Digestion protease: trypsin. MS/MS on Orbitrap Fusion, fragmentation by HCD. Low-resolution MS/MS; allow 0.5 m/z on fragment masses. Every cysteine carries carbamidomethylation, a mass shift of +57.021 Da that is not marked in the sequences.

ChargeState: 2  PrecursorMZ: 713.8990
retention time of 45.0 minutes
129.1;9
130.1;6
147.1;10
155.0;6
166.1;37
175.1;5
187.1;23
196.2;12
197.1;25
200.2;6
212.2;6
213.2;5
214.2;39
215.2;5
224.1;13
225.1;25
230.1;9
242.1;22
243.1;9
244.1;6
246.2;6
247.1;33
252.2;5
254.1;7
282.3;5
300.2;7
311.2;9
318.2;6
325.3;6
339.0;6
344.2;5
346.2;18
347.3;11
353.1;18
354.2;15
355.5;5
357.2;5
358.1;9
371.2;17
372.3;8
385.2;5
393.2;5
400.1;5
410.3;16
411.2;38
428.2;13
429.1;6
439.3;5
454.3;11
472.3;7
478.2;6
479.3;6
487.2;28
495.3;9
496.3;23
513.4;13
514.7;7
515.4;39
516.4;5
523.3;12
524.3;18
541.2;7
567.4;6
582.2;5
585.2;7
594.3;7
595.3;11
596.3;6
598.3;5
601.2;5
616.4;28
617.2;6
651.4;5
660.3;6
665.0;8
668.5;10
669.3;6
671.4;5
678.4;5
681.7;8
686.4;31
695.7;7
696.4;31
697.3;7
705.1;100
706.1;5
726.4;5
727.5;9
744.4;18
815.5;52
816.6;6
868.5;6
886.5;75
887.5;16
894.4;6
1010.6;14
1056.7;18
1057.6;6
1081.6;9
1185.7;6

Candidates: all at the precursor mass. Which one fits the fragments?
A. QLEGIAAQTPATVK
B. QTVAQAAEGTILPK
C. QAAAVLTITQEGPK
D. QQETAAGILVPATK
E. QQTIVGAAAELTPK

Best fit: A

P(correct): 99%
Fragment ions: 705.1 [p-H2O++], 886.5 [y9], 815.5 [y8], 214.2 [a2], 515.4 [y5], 411.2 [b4-NH3], 616.4 [y6], 225.1 [b2-NH3], 242.1 [b2], 744.4 [y7], 1056.7 [y11], 524.3 [b5-NH3], 353.1 [b3-H2O], 371.2 [b3], 410.3 [b4-H2O], 887.5 [y9 13C], 224.1 [b2-H2O], 428.2 [b4], 513.4 [a5], 523.3 [b5-H2O], 347.3 [y3], 595.3 [b6-NH3], 147.1 [y1], 129.1 [y1-H2O], 594.3 [b6-H2O], 541.2 [b5], 1185.7 [y12], 868.5 [y9-H2O], 1057.6 [y11 13C], 816.6 [y8 13C], 246.2 [y2], 617.2 [y6 13C], 598.3 [y6-H2O], 726.4 [y7-H2O], 516.4 [y5 13C]